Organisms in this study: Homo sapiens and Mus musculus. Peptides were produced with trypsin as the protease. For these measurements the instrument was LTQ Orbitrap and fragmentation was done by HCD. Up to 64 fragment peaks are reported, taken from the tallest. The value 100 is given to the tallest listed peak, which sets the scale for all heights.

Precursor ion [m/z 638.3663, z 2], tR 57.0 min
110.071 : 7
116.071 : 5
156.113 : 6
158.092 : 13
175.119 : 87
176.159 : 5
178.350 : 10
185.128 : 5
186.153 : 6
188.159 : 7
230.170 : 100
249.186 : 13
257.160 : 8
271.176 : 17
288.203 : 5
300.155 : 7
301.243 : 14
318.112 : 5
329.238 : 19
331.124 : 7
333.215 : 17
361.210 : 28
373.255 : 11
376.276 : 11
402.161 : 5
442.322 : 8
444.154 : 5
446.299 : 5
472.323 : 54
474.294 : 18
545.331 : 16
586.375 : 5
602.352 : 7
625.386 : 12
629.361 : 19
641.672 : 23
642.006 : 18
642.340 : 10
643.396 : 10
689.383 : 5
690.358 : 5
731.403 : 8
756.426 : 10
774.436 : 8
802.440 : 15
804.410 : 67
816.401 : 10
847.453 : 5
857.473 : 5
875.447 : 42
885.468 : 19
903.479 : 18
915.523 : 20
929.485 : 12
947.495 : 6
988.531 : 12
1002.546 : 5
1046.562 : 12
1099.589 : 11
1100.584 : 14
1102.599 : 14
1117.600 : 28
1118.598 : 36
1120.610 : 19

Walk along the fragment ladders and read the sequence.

Precursor record: m/z 638.3663 | charge 2+ | neutral mass 1274.718 Da.

y series, read from the C-terminus, starting from water plus a proton (19.018):
y1 175.119: +156.101 = R
y2 288.203: +113.084 = L/I
y4 472.323: +184.120 = maybe A + L/I; order not shown
y ion 731.403: +259.080 = maybe C(+57.02) + V, or M + Q; order not shown
y ion 802.440: +71.037 = A
y ion 915.523: +113.083 = L/I
Subtracting the last y ion from MH+: 360.20 = M with the terminal +229.16

Series: b; read from: N-terminus; start: a proton (1.007):
b1 361.210: +360.203 = M with the terminal +229.16
b2 474.294: +113.084 = L/I
b3 545.331: +71.037 = A
b4 602.352: +57.021 = G
b5 689.383: +87.031 = S
b6 804.410: +115.027 = D
b7 875.447: +71.037 = A
b8 988.531: +113.084 = L/I
Going from the last b ion to the whole peptide (MH+ minus water): 269.18 = maybe L/I + R; order not shown

The matched peptide is [TMT6plex]-MLAGSDAIIR, calculated mass 1274.722 Da. The ladders do not distinguish L from I.

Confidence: 99%
Fragment matches: whole tag at 230.17; y1 at 175.12; b6 at 804.41; y4 at 472.32; b7 at 875.45; b1 at 361.21; y9 at 915.52; precursor-H2O^2 at 629.36; b2 at 474.29; a1 at 333.22; y2-NH3 at 271.18; b3 at 545.33; y8 at 802.44; y1-NH3 at 158.09; b8 at 988.53; y7 at 731.40; internal-DAI at 300.16; b4 at 602.35; internal-AGSD at 331.12; b5 at 689.38; y2 at 288.20; a2 at 446.30; a7 at 847.45; internal-LA at 185.13